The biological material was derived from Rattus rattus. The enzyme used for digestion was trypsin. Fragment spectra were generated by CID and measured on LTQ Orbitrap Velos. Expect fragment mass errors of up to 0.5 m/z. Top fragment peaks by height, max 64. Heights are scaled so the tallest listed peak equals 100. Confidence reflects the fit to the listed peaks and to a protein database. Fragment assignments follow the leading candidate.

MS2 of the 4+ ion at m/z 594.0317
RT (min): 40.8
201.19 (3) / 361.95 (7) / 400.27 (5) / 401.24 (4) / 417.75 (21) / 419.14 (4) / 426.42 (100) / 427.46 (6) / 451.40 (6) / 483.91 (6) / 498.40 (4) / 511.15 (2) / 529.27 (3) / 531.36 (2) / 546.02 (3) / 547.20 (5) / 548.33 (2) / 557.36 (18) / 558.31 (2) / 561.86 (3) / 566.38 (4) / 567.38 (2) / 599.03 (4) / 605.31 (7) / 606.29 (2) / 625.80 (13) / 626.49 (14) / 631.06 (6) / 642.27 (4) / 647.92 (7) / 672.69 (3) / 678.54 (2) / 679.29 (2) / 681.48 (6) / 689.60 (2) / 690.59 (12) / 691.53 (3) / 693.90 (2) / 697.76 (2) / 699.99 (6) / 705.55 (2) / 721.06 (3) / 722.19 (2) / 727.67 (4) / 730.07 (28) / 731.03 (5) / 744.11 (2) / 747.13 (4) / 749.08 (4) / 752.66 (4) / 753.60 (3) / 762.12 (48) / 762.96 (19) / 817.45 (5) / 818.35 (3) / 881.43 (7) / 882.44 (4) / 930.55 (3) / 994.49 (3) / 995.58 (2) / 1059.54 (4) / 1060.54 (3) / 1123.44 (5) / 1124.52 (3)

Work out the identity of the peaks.
426.42 y4^2+, 451.40 y1, 557.36 y6^2+, 566.38 y2, 605.31 b5, 606.29 b5 M+1, 625.80 y7^2+, 631.06 b10^2+, 690.59 y8^2+, 747.13 y9^2+, 762.12 b12^2+, 881.43 b7, 882.44 b7 M+1, 994.49 b8, 995.58 b8 M+1, 1123.44 b9, 1124.52 b9 M+1

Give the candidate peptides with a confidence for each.
[+42.0106]-SFGRDM[+15.9949]ELEHFDERDK[+304.2054] [99%]

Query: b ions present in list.
b5, b7, b8, b9, b10 and b12.